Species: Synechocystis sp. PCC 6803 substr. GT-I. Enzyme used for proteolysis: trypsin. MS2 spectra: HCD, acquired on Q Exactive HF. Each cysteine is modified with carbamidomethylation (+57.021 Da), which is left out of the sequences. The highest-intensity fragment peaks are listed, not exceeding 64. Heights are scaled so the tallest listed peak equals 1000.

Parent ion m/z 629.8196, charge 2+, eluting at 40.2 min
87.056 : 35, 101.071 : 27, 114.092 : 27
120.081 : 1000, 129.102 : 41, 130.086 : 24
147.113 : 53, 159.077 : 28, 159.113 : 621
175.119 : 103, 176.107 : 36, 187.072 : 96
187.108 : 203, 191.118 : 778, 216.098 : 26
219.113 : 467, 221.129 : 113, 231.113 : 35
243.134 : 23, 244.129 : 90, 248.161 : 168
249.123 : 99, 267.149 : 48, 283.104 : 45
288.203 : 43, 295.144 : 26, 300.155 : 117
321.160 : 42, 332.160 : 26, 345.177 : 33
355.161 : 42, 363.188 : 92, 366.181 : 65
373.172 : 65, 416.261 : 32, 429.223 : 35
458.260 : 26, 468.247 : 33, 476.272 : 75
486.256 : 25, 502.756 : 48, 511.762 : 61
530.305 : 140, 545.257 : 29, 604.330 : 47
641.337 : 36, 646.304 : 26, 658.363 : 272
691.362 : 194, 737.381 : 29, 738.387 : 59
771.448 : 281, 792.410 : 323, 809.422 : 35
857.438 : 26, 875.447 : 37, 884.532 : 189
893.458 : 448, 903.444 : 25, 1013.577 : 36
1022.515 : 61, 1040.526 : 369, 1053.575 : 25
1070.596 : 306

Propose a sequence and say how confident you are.
AFFTTSQLDTK 0.99

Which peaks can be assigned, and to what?
101.07 [Q immonium], 120.08 [F immonium], 129.10 [y1-H2O], 130.09 [y1-NH3], 147.11 [y1], 191.12 [a2], 216.10 [internal SQ], 219.11 [b2], 221.13 [internal FT-CO], 231.11 [internal FT-H2O], 248.16 [y2], 249.12 [internal FT], 267.15 [internal FF-CO], 295.14 [internal FF], 345.18 [y3-H2O], 363.19 [y3], 366.18 [b3], 458.26 [y4-H2O], 476.27 [y4], 511.76 [y9-H2O++], 604.33 [y5], 691.36 [y6], 792.41 [y7], 875.45 [y8-H2O], 893.46 [y8], 1022.52 [y9-H2O], 1040.53 [y9]
Probable co-eluting peptide: SVGELLQNQIR (2+, m/z 628.85): 175.12 [y1], 187.11 [b2], 244.13 [b3], 288.20 [y2], 373.17 [b4], 416.26 [y3], 486.26 [b5], 530.31 [y4], 658.36 [y5], 771.45 [y6], 884.53 [y7], 1013.58 [y8], 1070.60 [y9]